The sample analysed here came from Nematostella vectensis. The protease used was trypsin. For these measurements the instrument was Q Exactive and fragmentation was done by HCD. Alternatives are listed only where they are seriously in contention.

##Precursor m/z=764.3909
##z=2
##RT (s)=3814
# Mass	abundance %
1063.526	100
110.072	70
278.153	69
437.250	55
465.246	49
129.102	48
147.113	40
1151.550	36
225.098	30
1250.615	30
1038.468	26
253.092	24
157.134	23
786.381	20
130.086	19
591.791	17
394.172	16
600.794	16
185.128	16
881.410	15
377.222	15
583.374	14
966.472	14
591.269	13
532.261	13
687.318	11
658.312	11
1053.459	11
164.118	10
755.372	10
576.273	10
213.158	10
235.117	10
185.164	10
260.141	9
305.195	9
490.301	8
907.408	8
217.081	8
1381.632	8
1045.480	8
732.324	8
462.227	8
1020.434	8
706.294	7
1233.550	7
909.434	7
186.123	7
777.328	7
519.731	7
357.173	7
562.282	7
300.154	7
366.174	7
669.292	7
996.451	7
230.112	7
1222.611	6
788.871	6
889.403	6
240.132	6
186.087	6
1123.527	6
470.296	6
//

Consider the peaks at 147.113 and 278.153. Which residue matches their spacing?
The match is methionine (M): gap 131.040, residue mass 131.040.

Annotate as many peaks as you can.
imm(H) = 110.072, y1-18 = 129.102, y1-17 = 130.086, y1 = 147.113, a2 = 185.164, b2 = 213.158, internal DH-28 = 225.098, internal HP = 235.117, internal DH = 253.092, y2-18 = 260.141, y2 = 278.153, internal LDH = 366.174, y3 = 377.222, a4 = 437.250, b4 = 465.246, y4 = 490.301, b11(2+) = 519.731, y11(2+) = 532.261, b12(2+) = 576.273, y12-18(2+) = 591.791, y12(2+) = 600.794, y13(2+) = 658.312, precursor-18(2+) = 755.372, b10-18 = 889.403, y10 = 966.472, b11 = 1038.468, y11 = 1063.526, b12 = 1151.550, b13 = 1250.615

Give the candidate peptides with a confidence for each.
VLDHPGGSGSMLVMK
Probability correct: 0.90